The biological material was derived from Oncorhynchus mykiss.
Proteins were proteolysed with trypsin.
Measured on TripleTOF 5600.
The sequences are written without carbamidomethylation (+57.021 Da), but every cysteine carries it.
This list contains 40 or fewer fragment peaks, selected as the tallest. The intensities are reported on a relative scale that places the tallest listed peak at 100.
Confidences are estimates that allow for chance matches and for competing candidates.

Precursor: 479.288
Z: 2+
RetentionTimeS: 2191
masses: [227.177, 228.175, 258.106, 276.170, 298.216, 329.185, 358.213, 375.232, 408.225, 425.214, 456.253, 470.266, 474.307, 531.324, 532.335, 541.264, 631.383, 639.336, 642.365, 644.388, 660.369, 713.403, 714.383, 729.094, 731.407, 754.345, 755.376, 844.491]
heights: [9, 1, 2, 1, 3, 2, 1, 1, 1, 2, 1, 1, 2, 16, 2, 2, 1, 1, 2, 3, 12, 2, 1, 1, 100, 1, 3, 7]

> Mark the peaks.
y2 +TR at 276.170 | y3 +V at 375.232 | y4 +V at 474.307 | y5 +G at 531.324 | y6 +E at 660.369 | y7 +A at 731.407 | y8 +I at 844.491 | b2 +LI at 227.177 | b3 +A at 298.216 | y3-17 at 358.213 | y6-18 at 642.365 | y7-18 at 713.403 | y7-17 at 714.383

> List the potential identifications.
LIAEGVVTR
Est. probability: 0.99

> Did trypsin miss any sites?
Zero.

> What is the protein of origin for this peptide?
2-oxoglutarate dehydrogenase complex component E1 (GSONMT00075407001, A0A060WHG6), residues 567 to 575; number of other genes with the same peptide: 1.